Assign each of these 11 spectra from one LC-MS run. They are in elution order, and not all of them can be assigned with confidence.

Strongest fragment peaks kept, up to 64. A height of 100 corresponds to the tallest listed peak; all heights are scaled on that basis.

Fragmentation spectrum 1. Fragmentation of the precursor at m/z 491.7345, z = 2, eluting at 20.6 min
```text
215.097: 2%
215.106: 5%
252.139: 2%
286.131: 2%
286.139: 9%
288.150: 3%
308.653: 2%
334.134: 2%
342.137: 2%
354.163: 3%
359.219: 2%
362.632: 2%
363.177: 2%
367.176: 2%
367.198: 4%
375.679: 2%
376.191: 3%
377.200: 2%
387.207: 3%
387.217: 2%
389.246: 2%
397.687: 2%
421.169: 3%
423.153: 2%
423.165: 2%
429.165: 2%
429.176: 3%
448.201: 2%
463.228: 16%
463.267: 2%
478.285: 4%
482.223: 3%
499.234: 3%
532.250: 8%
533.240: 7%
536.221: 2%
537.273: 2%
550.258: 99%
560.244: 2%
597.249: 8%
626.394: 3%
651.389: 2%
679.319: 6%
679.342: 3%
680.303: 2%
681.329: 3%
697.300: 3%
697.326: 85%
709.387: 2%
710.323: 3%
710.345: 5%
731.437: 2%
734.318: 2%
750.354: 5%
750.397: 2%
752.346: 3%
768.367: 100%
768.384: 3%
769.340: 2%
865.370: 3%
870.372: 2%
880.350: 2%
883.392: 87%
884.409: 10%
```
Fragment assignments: 376.191 = y_3+ +NSR, 463.228 = y_4+ +S, 550.258 = y_5+ +S, 697.326 = y_6+ +F, 768.367 = y_7+ +A, 883.392 = y_8+ +D, 215.106 = b_2+ +VD, 286.139 = b_3+ +A, 532.250 = y_5-H2O+, 533.240 = y_5-NH3+, 679.319 = y_6-H2O+, 680.303 = y_6-NH3+, 750.354 = y_7-H2O+, 375.679 = y_7-H2O++, 865.370 = y_8-H2O+
Best match: VDAFSSNSR, probability 0.99
Formula: C40H63N13O16; Bond coverage: 6 of 8

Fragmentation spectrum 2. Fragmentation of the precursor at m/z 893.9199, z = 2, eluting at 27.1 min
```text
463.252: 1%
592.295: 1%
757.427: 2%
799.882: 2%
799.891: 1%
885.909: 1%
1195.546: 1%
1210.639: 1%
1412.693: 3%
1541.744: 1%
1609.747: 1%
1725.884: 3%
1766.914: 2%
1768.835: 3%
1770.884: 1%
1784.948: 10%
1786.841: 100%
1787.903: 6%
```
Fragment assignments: 463.252 = y_4+, 592.295 = y_5+ +E, 1210.639 = y_10+, 1412.693 = y_12+ +SD, 1541.744 = y_13+ +E, 799.882 = y_14++ +G, 1195.546 = b_11+, 1786.841 = parent+
Best match: TSGESDYDKVIETSQK, probability 0.90
Formula: C74H119N19O32; Bond coverage: 6 of 15

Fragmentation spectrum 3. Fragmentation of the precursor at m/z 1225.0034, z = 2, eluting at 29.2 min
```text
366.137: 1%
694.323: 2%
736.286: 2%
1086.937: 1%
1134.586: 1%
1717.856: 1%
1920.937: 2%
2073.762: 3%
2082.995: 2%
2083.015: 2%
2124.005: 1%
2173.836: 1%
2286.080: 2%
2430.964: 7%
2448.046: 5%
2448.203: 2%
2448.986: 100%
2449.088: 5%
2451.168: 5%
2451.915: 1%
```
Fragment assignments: 736.286 = y_6+, 2073.762 = y_18+, 1086.937 = y_19++ +V, 694.323 = b_6+, 2173.836 = b_19+, 2448.986 = parent+
Best match: YIVGTC[Carbamidomethyl]PNC[Carbamidomethyl]GNENAYGDQC[Carbamidomethyl]EK, probability 0.90
Formula: C99H149N29O38S3; Bond coverage: 5 of 20

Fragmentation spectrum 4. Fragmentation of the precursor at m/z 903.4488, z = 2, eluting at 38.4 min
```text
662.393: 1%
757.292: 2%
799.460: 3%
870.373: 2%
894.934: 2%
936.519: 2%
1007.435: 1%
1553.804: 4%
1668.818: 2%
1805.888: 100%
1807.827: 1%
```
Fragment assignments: 662.393 = y_5+, 799.460 = y_6+ +H, 936.519 = y_7+ +H, 1553.804 = y_12+, 1668.818 = y_13+ +D, 757.292 = b_6+, 870.373 = b_7+ +I, 1007.435 = b_8+ +H, 894.934 = parent-NH3++, 1805.888 = parent+
Best match: HDENNFIHHLVQFR, probability 0.90
Formula: C81H116N26O22; Bond coverage: 6 of 13

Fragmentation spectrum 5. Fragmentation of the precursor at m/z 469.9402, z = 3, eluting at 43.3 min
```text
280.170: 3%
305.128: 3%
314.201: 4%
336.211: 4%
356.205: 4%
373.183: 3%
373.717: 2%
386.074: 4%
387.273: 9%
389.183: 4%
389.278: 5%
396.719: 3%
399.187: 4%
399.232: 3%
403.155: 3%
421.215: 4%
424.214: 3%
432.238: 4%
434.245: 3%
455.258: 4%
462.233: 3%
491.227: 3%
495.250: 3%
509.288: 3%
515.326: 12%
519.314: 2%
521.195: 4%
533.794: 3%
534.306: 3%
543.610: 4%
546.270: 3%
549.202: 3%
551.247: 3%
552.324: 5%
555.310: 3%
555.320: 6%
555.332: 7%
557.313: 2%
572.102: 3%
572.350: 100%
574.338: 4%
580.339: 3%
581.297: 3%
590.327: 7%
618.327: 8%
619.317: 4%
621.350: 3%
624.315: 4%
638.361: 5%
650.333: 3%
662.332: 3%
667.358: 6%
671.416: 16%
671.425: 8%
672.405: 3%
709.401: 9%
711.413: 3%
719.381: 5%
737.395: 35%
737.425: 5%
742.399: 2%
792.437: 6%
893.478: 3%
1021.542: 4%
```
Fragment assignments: 387.273 = y_3+ +LVR, 515.326 = y_4+ +Q, 572.350 = y_5+ +G, 671.416 = y_6+ +V, 336.211 = y_6++, 552.324 = b_4+, 737.395 = b_6+ +NA, 893.478 = b_8+ +VG, 1021.542 = b_9+ +Q, 555.320 = y_5-NH3+, 534.306 = b_4-H2O+, 719.381 = b_6-H2O+, 709.401 = a_6+, 462.233 = LYNA internal
Best match: FKLYNAVGQLVR, probability 0.90
Formula: C66H106N18O16; Bond coverage: 5 of 11

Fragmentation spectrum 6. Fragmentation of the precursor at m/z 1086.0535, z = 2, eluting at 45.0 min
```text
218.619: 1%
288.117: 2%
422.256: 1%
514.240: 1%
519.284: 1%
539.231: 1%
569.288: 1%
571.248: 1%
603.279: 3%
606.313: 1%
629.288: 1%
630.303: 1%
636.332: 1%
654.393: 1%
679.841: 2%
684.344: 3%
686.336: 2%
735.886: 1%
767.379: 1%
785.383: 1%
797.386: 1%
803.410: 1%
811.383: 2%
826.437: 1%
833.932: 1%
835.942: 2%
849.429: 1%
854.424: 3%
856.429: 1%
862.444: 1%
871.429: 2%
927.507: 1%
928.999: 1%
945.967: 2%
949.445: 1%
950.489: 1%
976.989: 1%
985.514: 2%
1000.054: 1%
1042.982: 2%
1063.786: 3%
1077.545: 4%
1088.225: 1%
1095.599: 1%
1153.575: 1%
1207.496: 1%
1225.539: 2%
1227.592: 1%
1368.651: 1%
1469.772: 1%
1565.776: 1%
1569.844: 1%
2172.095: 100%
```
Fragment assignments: 606.313 = y_6+, 854.424 = y_8+ +FT, 1095.599 = y_10+ +KI, 1469.772 = y_14+, 927.507 = y_18++, 603.279 = b_6+, 803.410 = b_8+ +VT, 1565.776 = b_15+, 950.489 = y_9-NH3+, 826.437 = y_16-H2O++, 862.444 = y_17-NH3++, 684.344 = b_7-H2O+, 785.383 = b_8-H2O+, 1077.545 = parent-NH3++
Best match: AMDIATVTSGEKIFTADSSVK, probability 0.90
Formula: C93H155N23O34S; Bond coverage: 7 of 20

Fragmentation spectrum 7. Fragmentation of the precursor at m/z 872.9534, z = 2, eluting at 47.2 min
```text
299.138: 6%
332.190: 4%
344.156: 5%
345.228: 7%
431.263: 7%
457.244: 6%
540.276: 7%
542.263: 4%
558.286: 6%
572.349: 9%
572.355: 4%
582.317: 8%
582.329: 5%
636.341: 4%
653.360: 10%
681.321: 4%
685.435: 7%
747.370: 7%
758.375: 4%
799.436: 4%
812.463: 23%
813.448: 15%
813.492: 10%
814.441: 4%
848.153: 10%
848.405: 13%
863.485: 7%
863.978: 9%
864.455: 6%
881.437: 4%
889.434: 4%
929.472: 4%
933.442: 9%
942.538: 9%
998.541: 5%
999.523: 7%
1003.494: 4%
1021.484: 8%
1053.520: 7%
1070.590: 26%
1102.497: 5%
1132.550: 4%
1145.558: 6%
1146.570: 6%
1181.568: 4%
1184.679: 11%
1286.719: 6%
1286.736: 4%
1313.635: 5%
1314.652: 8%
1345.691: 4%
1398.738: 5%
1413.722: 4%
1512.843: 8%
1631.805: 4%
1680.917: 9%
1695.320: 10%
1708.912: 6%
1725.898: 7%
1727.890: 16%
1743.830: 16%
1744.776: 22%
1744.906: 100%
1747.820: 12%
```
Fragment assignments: 332.190 = y_3+ +QGK, 431.263 = y_4+ +V, 812.463 = y_8+, 998.541 = y_9+ +W, 1145.558 = y_10+ +M[Oxidation], 1345.691 = y_12+ +SL, 1631.805 = y_16+, 747.370 = b_8+, 933.442 = b_9+ +W, 1314.652 = b_13+, 1413.722 = b_14+ +V, 1398.738 = y_13-H2O+, 582.329 = b_7-H2O+, 864.455 = parent-NH3++, 1744.906 = parent+, 1146.570 = y_10+ isotope
Best match: LGTGASLM[Oxidation]WPGNIVQGK, probability 0.90
Formula: C77H125N21O23S; Bond coverage: 7 of 16

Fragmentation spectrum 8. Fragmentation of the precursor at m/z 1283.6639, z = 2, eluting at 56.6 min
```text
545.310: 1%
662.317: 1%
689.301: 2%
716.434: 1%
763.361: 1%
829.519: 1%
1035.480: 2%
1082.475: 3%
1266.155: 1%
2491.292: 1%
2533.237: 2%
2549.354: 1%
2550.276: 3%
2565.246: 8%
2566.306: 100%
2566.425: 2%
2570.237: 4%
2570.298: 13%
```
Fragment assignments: 662.317 = y_6+, 763.361 = y_7+ +T, 1082.475 = y_10+ +MST, 716.434 = b_6+, 829.519 = b_7+ +L, 2566.306 = parent+
Best match: IKDVIFLDEANILMSTTQDGSQK, probability 0.60 / something else, probability 0.40

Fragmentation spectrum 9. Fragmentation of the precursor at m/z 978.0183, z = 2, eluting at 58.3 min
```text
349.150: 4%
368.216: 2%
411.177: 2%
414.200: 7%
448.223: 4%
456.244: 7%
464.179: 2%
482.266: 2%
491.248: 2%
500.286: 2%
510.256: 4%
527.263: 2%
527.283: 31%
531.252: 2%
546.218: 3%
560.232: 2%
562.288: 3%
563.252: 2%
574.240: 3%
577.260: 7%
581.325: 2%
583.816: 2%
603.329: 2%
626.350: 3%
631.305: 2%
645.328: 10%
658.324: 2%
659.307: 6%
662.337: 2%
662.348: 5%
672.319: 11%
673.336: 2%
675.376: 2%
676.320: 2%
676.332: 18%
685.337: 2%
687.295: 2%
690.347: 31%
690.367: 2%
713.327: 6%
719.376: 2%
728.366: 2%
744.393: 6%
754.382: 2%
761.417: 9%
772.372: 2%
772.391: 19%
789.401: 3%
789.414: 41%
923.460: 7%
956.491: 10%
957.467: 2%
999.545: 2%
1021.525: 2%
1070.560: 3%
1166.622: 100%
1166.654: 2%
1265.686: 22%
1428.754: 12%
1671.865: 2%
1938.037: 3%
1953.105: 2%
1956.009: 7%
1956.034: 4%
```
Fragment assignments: 956.491 = y_9+, 1166.622 = y_11+ +PI, 583.816 = y_11++, 1265.686 = y_12+ +V, 1428.754 = y_13+ +Y, 456.244 = b_4+, 527.283 = b_5+ +A, 690.347 = b_6+ +Y, 789.414 = b_7+ +V, 999.545 = b_9+ +PI, 510.256 = b_5-NH3+, 772.391 = b_7-NH3+, 662.348 = a_6+, 761.417 = a_7+, 349.150 = NAY internal, 448.223 = NAYV internal
Best match: DLINAYVPIPAEASAWPK, probability 0.90
Formula: C92H139N21O26; Bond coverage: 5 of 17

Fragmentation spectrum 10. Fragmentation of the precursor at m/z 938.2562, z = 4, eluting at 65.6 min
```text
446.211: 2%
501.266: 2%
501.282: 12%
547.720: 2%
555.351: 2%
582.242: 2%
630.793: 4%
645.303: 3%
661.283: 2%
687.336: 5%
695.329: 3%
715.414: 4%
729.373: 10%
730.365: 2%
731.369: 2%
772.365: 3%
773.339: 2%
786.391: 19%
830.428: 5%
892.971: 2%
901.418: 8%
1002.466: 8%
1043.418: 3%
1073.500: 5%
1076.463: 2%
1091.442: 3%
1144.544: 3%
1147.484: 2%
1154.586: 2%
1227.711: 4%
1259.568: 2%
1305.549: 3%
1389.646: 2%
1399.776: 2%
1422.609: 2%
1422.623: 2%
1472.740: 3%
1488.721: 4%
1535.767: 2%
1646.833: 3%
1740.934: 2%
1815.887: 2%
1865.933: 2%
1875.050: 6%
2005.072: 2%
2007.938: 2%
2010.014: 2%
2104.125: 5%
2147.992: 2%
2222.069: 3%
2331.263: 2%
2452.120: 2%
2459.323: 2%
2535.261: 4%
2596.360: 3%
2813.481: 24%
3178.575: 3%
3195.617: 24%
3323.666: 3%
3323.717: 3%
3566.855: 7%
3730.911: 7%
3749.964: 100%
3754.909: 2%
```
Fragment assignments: 715.414 = y_6+, 830.428 = y_7+ +D, 1227.711 = y_11+, 729.373 = y_13++ +DD, 1740.934 = y_16+ +IIG, 2005.072 = y_18+ +YT, 2104.125 = y_19+ +V, 2331.263 = y_21+ +NL, 2459.323 = y_22+ +Q, 2596.360 = y_23+ +H, 3195.617 = y_29+, 3323.717 = y_30+ +K, 555.351 = b_5+, 1154.586 = b_11+, 1646.833 = b_15+, 2010.014 = b_18+ +VYT, 3178.575 = y_29-NH3+, 3749.964 = parent+
Best match: AIELKPDMANAHQNLVYTIIGDDAKVVDEINALR, probability 0.90
Formula: C164H269N45O53S; Bond coverage: 12 of 33

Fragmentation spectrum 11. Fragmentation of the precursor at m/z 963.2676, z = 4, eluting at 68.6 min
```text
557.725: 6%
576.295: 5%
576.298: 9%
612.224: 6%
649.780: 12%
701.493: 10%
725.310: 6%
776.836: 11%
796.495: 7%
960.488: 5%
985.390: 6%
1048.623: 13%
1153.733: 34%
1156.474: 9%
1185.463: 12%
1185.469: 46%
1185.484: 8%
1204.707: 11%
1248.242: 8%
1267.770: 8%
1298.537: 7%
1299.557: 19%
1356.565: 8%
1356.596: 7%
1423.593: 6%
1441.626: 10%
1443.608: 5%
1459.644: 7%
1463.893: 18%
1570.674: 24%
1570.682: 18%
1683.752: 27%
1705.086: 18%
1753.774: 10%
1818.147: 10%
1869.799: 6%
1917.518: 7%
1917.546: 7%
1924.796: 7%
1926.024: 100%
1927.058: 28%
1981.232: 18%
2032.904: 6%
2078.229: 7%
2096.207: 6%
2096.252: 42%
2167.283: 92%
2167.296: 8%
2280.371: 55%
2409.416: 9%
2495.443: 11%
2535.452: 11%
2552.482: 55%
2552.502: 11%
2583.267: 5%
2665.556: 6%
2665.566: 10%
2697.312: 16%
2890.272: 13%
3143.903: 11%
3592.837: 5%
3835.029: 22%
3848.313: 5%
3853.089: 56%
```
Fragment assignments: 701.493 = y_6+, 1153.733 = y_10+, 1267.770 = y_11+ +N, 1463.893 = y_13+ +PV, 796.495 = y_14++ +K, 1705.086 = y_15+ +L, 1818.147 = y_16+ +I, 1981.232 = y_17+ +Y, 2096.252 = y_18+ +D, 1048.623 = y_18++, 2167.283 = y_19+ +A, 2280.371 = y_20+ +I, 1204.707 = y_21++ +Q, 2495.443 = y_22+ +S, 1248.242 = y_22++, 2552.482 = y_23+ +G, 2665.566 = y_24+ +I, 612.224 = b_5+, 725.310 = b_6+ +I, 985.390 = b_8+ +ME, 557.725 = b_9++ +E, 1185.469 = b_10+ +A, 1298.537 = b_11+ +I, 649.780 = b_11++, 1570.674 = b_14+ +GSQ, 1683.752 = b_15+ +I, 1869.799 = b_17+ +AD, 2032.904 = b_18+ +Y, 2583.267 = b_23+, 2697.312 = b_24+ +N, 2078.229 = y_18-H2O+, 2535.452 = y_23-NH3+, 776.836 = b_14-H2O++
Best match: SEEEHIMEEAIGSQIADYILKPVNPNQILLSLKK, probability 0.99
Formula: C171H281N43O55S; Bond coverage: 19 of 33

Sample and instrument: The biological source of the sample is Chryseobacterium nematophagum. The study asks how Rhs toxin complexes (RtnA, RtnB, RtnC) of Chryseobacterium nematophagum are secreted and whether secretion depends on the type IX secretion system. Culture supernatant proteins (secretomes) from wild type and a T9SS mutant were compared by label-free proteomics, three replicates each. The digesting enzyme was trypsin. The peptides were measured on timsTOF HT.